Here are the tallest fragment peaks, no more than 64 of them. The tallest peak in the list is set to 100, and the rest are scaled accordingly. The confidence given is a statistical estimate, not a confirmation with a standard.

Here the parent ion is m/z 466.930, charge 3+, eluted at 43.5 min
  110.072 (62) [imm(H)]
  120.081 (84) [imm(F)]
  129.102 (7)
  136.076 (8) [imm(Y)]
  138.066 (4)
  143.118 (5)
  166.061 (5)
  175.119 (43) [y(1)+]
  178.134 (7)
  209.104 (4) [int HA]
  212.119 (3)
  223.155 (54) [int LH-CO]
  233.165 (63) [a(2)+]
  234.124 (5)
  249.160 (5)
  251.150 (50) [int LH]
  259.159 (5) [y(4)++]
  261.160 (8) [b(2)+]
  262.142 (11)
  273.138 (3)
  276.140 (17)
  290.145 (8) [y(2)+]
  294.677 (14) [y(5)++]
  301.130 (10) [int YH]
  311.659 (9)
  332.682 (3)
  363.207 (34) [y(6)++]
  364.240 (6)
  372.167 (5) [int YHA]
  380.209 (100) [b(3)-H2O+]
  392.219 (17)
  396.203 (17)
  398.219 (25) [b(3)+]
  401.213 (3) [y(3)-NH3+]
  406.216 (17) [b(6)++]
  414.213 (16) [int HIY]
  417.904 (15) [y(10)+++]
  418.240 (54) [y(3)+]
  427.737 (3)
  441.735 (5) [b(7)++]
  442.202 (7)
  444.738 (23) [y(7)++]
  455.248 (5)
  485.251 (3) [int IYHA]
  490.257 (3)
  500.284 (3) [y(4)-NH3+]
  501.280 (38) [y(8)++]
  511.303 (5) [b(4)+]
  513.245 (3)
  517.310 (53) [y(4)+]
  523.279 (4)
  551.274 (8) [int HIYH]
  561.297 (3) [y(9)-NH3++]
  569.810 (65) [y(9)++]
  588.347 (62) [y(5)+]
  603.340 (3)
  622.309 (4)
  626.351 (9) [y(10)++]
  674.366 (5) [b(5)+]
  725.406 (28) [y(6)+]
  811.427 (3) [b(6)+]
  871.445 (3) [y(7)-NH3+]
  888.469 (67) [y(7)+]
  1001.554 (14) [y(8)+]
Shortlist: {"FLHIYHAVKDR": "99%"}
Modified residues: none; Chemical formula: C66H99N19O15; Calculated monoisotopic mass: 1397.7568 Da; Matched intensity: 87%; From protein: Glutamate--cysteine ligase catalytic subunit (GCLC, P48506); Position in protein: 30-40; Precursor neutral mass: 1397.768 Da; Order not shown by the fragments: none

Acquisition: Sampled organism(s): Homo sapiens. MS2 fragmentation method: HCD.